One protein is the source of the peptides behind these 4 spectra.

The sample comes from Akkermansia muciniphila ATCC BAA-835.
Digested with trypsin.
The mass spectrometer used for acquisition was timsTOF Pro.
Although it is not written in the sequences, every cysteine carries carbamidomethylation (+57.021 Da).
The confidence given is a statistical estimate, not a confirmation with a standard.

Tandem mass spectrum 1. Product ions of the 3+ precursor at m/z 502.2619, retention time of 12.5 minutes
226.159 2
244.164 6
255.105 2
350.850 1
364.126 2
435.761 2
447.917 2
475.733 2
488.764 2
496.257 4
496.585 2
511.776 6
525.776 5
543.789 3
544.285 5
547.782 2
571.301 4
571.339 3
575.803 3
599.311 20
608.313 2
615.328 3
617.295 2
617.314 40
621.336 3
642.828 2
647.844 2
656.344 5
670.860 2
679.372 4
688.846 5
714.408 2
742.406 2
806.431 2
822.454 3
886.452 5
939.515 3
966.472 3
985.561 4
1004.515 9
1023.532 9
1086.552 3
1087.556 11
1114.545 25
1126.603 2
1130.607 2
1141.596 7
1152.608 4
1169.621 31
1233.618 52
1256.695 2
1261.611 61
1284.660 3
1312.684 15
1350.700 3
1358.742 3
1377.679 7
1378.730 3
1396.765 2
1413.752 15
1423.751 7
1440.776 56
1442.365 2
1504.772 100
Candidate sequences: {"M[+15.9949]TDRPLRPMFPK": "99%"}
Fragment annotation:
244.164,y2
985.561,y8
571.339,y9^2+
1256.695,y10
679.372,y11^2+
886.452,b7
1114.545,b9
1261.611,b10
670.860,y11-NH3^2+
822.454,b7-CH4SO
966.472,b8-NH3
1086.552,a9
1233.618,a10
496.257,precursor-H2O^3+
496.585,precursor-NH3^3+
1504.772,precursor

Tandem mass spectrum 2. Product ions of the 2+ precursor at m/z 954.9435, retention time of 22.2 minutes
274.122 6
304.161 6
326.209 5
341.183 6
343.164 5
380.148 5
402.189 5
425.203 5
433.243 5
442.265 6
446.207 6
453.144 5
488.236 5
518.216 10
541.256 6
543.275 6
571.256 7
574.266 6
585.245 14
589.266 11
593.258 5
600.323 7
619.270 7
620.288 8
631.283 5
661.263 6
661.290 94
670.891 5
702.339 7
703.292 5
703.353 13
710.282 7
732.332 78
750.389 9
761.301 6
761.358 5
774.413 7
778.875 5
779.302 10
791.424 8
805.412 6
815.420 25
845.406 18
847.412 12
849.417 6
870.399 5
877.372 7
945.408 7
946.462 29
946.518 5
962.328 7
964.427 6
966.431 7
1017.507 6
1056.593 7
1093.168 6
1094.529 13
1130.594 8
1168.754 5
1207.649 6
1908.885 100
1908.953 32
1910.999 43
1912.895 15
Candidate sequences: {"GETMSLCLATLAPMEER": "99%"}
Fragment annotation:
304.161,y2
661.290,y5
732.332,y6
845.406,y7
946.462,y8
1017.507,y9
1130.594,y10
619.270,b6
779.302,b7
761.301,b7-H2O
945.408,b9-H2O
1908.885,precursor
446.207,CLAT internal

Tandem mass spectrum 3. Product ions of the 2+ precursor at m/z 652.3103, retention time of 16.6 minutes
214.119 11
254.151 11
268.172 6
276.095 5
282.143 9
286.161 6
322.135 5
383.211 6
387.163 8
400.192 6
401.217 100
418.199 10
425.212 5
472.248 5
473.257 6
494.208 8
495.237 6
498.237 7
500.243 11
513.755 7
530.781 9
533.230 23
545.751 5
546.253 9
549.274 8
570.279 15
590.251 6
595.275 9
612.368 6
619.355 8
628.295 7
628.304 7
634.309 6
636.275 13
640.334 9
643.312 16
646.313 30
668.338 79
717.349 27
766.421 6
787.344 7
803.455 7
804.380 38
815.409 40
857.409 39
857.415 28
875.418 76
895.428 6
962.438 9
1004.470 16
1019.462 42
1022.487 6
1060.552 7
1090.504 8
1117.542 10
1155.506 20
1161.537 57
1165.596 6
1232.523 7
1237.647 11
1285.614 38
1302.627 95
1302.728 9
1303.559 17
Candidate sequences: {"AAAAGM[+15.9949]FPGGYFK": "99%"}
Fragment annotation:
668.338,y6
815.409,y7
962.438,y8
1019.462,y9
1090.504,y10
545.751,y10^2+
1161.537,y11
214.119,b3
636.275,b7
513.755,y10-CH4SO^2+
425.212,b6-CH4SO
643.312,precursor-H2O^2+

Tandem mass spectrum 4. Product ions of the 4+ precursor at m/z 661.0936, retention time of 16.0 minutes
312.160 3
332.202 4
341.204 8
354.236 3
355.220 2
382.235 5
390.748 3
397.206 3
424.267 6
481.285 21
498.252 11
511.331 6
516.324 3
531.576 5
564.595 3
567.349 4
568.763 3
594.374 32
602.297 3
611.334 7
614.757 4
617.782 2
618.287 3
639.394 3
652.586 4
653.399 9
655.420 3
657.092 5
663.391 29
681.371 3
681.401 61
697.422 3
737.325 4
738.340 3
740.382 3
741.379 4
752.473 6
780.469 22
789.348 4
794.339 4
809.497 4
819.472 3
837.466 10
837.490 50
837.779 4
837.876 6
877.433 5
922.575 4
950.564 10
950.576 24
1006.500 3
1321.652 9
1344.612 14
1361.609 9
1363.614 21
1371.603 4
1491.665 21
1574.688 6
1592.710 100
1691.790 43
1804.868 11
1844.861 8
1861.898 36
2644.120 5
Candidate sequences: {"RPVAGISVGLVTEQNDQHEITSYK": "99%"}
Fragment annotation:
397.206,y3
498.252,y4
611.334,y5
740.382,y6
877.433,y7
617.782,y10^2+
1491.665,y12
1592.710,y13
531.576,y13^3+
1691.790,y14
564.595,y14^3+
1804.868,y15
602.297,y15^3+
1861.898,y16
424.267,b4
481.285,b5
594.374,b6
681.401,b7
341.204,b7^2+
780.469,b8
837.490,b9
950.576,b10
1344.612,y11-H2O
737.325,y12-H2O^2+
1574.688,y13-H2O
837.876,y14-NH3^2+
1844.861,y16-NH3
663.391,b7-H2O
332.202,b7-H2O^2+
819.472,b9-H2O
516.324,b11-H2O^2+
752.473,a8
809.497,a9
922.575,a10
618.287,y10^2+ iso1

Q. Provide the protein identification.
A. Polyribonucleotide nucleotidyltransferase (pnp, B2UNA9).

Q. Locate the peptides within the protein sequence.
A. AAAAGMFPGGYFK (66-78), MTDRPLRPMFPK (93-104), GETMSLCLATLAPMEER (346-362), RPVAGISVGLVTEQNDQHEITSYK (460-483).

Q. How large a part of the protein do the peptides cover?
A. Of 714 residues, they cover 66 (9%).